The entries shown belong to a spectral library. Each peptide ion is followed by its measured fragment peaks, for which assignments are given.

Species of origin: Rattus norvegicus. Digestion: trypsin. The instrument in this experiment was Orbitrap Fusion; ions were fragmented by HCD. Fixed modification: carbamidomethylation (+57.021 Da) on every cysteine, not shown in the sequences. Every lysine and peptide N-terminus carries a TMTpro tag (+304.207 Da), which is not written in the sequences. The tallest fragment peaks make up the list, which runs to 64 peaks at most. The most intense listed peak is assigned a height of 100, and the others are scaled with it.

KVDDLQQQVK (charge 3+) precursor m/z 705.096
173.149 ... 6
173.501 ... 21
175.119 ... 10
226.118 ... 9
230.170 ... 39
232.177 ... 11
233.180 ... 22
240.098 ... 8
257.124 ... 6 <internal QQ>
283.140 ... 5
305.214 ... 30 <intact tag>
323.225 ... 16
369.261 ... 8 <b1²⁺>
388.288 ... 13
392.246 ... 4
404.798 ... 5
418.795 ... 5 <b2²⁺>
434.257 ... 7
450.317 ... 6
451.320 ... 100 <y1>
476.309 ... 19 <b3²⁺>
500.355 ... 5
505.330 ... 7
533.823 ... 64 <b4²⁺>
535.304 ... 6
548.373 ... 5
550.388 ... 38 <y2>
577.375 ... 5
590.365 ... 15 <b5²⁺>
598.388 ... 15
627.331 ... 8
640.396 ... 10
654.394 ... 25 <b6²⁺>
661.420 ... 8 <y3-NH3>
662.907 ... 7
663.363 ... 10
678.446 ... 17 <y3>
699.757 ... 5
702.413 ... 5
718.423 ... 22 <b7²⁺>
720.384 ... 15
726.936 ... 7
727.438 ... 9
737.517 ... 8 <b1>
782.453 ... 12 <b8²⁺>
789.478 ... 8 <y4-NH3>
796.493 ... 6
806.505 ... 10 <y4>
832.488 ... 6
906.503 ... 6
909.513 ... 5
911.520 ... 5
912.520 ... 5
945.496 ... 10
951.611 ... 5 <b3>
977.074 ... 11
979.081 ... 12
979.583 ... 16
1047.646 ... 8 <y6>
1066.639 ... 13 <b4>
1162.678 ... 5 <y7>
1307.781 ... 5 <b6>
1794.006 ... 5
1804.038 ... 5
Assignment confidence: 0.99

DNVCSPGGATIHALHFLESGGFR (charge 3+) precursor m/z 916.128
120.081 ... 30 <imm F>
136.076 ... 19
167.081 ... 6
173.129 ... 7
173.499 ... 26
175.119 ... 27 <y1>
183.149 ... 10
185.092 ... 8
209.103 ... 9
212.103 ... 9 <internal PGG>
226.118 ... 9
230.170 ... 36
232.177 ... 11
233.180 ... 21
283.140 ... 7 <internal PGGA>
305.214 ... 46 <intact tag>
315.188 ... 12
322.187 ... 6 <y2>
323.225 ... 29
329.185 ... 55
348.256 ... 10
362.236 ... 9
366.177 ... 8
376.251 ... 9
385.727 ... 16
388.288 ... 18
406.262 ... 6
418.298 ... 13
419.257 ... 8
420.241 ... 18 <b1>
434.256 ... 17
442.273 ... 6
450.316 ... 7
451.319 ... 100
476.779 ... 11
508.342 ... 8
520.304 ... 30
523.262 ... 11 <y5>
525.262 ... 7 <y9²⁺>
534.283 ... 19 <b2>
548.372 ... 17
550.387 ... 9
564.402 ... 9
566.346 ... 7
633.354 ... 10 <b3>
652.302 ... 7 <y6>
657.363 ... 12
694.340 ... 12
711.470 ... 7
731.463 ... 8
757.371 ... 10 <b12²⁺>
765.387 ... 7 <y7>
793.384 ... 7 <b4>
822.398 ... 14
849.432 ... 8 <b14²⁺>
880.413 ... 22 <b5>
910.568 ... 8
912.455 ... 12 <y8>
921.466 ... 12
1049.514 ... 27 <y9>
1162.595 ... 14 <y10>
1233.637 ... 13 <y11>
1370.694 ... 14 <y12>
1675.917 ... 6
Assignment confidence: 0.99

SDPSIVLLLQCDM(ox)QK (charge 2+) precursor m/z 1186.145
136.076 ... 4
173.499 ... 15
179.170 ... 2
185.092 ... 3 <internal PS>
230.170 ... 21
232.177 ... 4
233.180 ... 6
276.216 ... 3
280.166 ... 2 <internal PSI-H2O>
298.176 ... 2 <internal PSI>
305.214 ... 20 <intact tag>
323.225 ... 2
348.257 ... 3
364.252 ... 3 <a1>
388.288 ... 8
392.246 ... 13 <b1>
395.193 ... 2
397.245 ... 4 <internal PSIV>
418.298 ... 2
434.257 ... 7
435.288 ... 4
451.320 ... 34 <y1>
452.259 ... 3
452.283 ... 3
489.263 ... 4 <b2-H2O>
506.270 ... 4
507.273 ... 100 <b2>
510.329 ... 3 <internal PSIVL>
533.326 ... 3
538.352 ... 4
550.389 ... 3
562.351 ... 4 <y2-NH3>
579.379 ... 9 <y2>
623.411 ... 3 <internal PSIVLL>
646.409 ... 3
651.436 ... 2
662.415 ... 14 <y3-CH4SO>
663.363 ... 3 <a4>
673.348 ... 4 <b4-H2O>
691.358 ... 17 <b4>
726.413 ... 6 <y3>
734.445 ... 2
776.447 ... 12 <a5>
786.431 ... 2 <b5-H2O>
804.442 ... 22 <b5>
875.517 ... 2 <a6>
897.537 ... 3
903.510 ... 23 <b6>
937.473 ... 6 <y5-CH4SO>
1001.471 ... 3 <y5>
1016.594 ... 14 <b7>
1048.510 ... 3
1065.531 ... 5 <y6-CH4SO>
1129.529 ... 3 <y6>
1129.678 ... 11 <b8>
1154.647 ... 8
1178.615 ... 8 <y7-CH4SO>
1242.615 ... 3 <y7>
1242.761 ... 2 <b9>
1243.766 ... 3 <b9+i>
1291.696 ... 4 <y8-CH4SO>
1405.786 ... 3
1504.854 ... 2
1802.023 ... 3
Assignment confidence: 0.99

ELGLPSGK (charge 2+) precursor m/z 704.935
158.092 ... 2
159.091 ... 8
173.498 ... 3
173.502 ... 2
175.119 ... 14
179.169 ... 3
230.170 ... 20
232.177 ... 4
233.180 ... 9
271.176 ... 5
288.134 ... 3
288.203 ... 2
305.214 ... 16 <intact tag>
376.287 ... 7
388.219 ... 2
388.287 ... 3
404.282 ... 16
406.262 ... 10 <a1>
434.256 ... 46 <b1>
451.319 ... 10 <y1>
463.262 ... 3
508.341 ... 15 <y2>
517.366 ... 9
519.309 ... 5
519.345 ... 5 <a2>
532.288 ... 4
534.300 ... 3
536.304 ... 3
537.307 ... 4
547.340 ... 17 <b2>
575.329 ... 28
590.346 ... 3
595.373 ... 8 <y3>
604.362 ... 55 <b3>
630.450 ... 4
655.862 ... 2
674.415 ... 4 <y4-H2O>
689.451 ... 23 <a4>
690.356 ... 4
691.423 ... 2
692.425 ... 100 <y4>
694.387 ... 3
717.446 ... 45 <b4>
805.510 ... 8 <y5>
834.415 ... 9
862.531 ... 12 <y6>
890.436 ... 14
901.531 ... 3 <b6>
935.463 ... 4
958.552 ... 2 <b7>
975.615 ... 8 <y7>
1005.463 ... 3
1179.701 ... 3
1231.576 ... 2
1236.598 ... 3
1247.602 ... 5
1247.728 ... 5
1248.602 ... 8
1248.727 ... 12
1251.610 ... 4
1251.737 ... 10
1252.615 ... 6
1252.742 ... 13
1253.619 ... 11
Assignment confidence: 0.99

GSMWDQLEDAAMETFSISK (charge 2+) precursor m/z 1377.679
120.081 ... 10 <imm F>
136.076 ... 8
138.055 ... 11
159.092 ... 10 <imm W>
173.497 ... 56
173.502 ... 60
175.119 ... 12
195.088 ... 7
230.170 ... 50
232.177 ... 15
233.180 ... 25
244.092 ... 7 <internal DQ>
305.214 ... 52 <intact tag>
323.225 ... 9
342.202 ... 8
348.256 ... 7
354.849 ... 7
362.236 ... 31 <b1>
376.288 ... 10
388.288 ... 14
404.283 ... 22
418.299 ... 10
420.241 ... 8
434.258 ... 18
449.267 ... 37 <b2>
451.320 ... 100 <y1>
502.334 ... 18
505.331 ... 12
527.317 ... 7
533.326 ... 12
538.352 ... 81 <y2>
550.388 ... 10
552.313 ... 18 <a3>
580.308 ... 47 <b3>
584.312 ... 7
604.362 ... 7
648.352 ... 7
651.436 ... 26 <y3>
738.393 ... 10 <a4>
738.468 ... 37 <y4>
766.387 ... 23 <b4>
775.453 ... 11
853.007 ... 48
875.516 ... 9
881.414 ... 70 <b5>
885.537 ... 19 <y5>
981.474 ... 11 <a6>
986.583 ... 24 <y6>
987.559 ... 9
1009.473 ... 39 <b6>
1018.539 ... 8
1069.176 ... 7
1115.630 ... 13 <y7>
1122.555 ... 14 <b7>
1148.799 ... 8
1158.720 ... 13
1246.664 ... 11 <y8>
1287.713 ... 11
1321.688 ... 12
1366.623 ... 19 <b9>
1438.666 ... 10
1508.701 ... 8 <b11>
1844.480 ... 8
1895.219 ... 7
Assignment confidence: 0.99

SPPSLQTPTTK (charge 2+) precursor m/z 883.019
173.497 ... 5
173.501 ... 14
185.092 ... 5 <internal PS>
230.170 ... 26
232.177 ... 6
233.180 ... 11
248.194 ... 5
282.145 ... 7 <internal PPS>
305.214 ... 32 <intact tag>
348.257 ... 5
362.236 ... 4
364.251 ... 25 <a1>
367.234 ... 8
374.236 ... 8
388.288 ... 5
392.246 ... 100 <b1>
395.229 ... 9 <internal PPSL>
412.255 ... 5
420.241 ... 29
426.235 ... 5 <internal PSLQ>
427.299 ... 10
451.320 ... 28 <y1>
495.293 ... 4
523.287 ... 17 <internal PPSLQ>
543.802 ... 5
552.367 ... 18 <y2>
555.310 ... 4
556.312 ... 7
583.305 ... 8
584.308 ... 13
596.340 ... 6
597.344 ... 6
606.324 ... 10
624.335 ... 15 <internal PPSLQT>
653.415 ... 5 <y3>
673.384 ... 9 <b4>
678.897 ... 6
681.361 ... 5
687.401 ... 18 <y10²⁺>
687.903 ... 73
750.467 ... 76 <y4>
786.467 ... 9 <b5>
794.442 ... 4
851.515 ... 22 <y5>
914.525 ... 8 <b6>
915.529 ... 10
979.573 ... 5 <y6>
980.575 ... 7
1015.573 ... 6 <b7>
1016.576 ... 9
1180.694 ... 5
1213.661 ... 7
1214.665 ... 8
1217.671 ... 7
1218.676 ... 8
1276.739 ... 4 <y9>
1277.746 ... 6 <y9+i>
1356.786 ... 5
1373.795 ... 8 <y10>
1374.797 ... 33
1604.903 ... 5
1605.901 ... 8
1608.912 ... 5
1609.915 ... 8
Assignment confidence: 0.99